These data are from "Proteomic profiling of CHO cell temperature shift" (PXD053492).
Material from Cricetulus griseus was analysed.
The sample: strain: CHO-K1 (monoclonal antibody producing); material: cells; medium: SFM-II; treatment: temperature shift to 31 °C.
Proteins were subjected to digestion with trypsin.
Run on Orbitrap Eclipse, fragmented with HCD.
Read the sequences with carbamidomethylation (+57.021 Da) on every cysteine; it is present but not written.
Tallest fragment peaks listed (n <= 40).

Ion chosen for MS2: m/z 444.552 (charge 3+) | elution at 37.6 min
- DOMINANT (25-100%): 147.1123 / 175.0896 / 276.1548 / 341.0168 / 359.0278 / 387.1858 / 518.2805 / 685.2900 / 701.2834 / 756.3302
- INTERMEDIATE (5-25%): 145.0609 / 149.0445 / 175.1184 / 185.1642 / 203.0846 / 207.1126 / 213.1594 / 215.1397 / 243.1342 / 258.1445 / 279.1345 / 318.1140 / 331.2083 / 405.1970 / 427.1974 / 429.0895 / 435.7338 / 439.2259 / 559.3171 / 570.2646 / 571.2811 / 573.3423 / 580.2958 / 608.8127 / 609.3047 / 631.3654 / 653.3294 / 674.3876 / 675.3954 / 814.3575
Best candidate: DGNREEILEEK (0.99)
Mods: none
Theoretical neutral mass: 1330.6365 Da
Share of listed intensity explained: 35%
Bond coverage: 7 of 10
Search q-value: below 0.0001
Organism: Cricetulus griseus
Precursor neutral mass: 1330.634 Da
Fragment matches: y4 = 518.28, b6 = 701.28, y3-H2O = 387.19, y1 = 147.11, y2 = 276.15, y2-H2O = 258.14, y3 = 405.20, y5 = 631.37, y9^2+ = 580.30, y10^2+ = 608.81, a2 = 145.06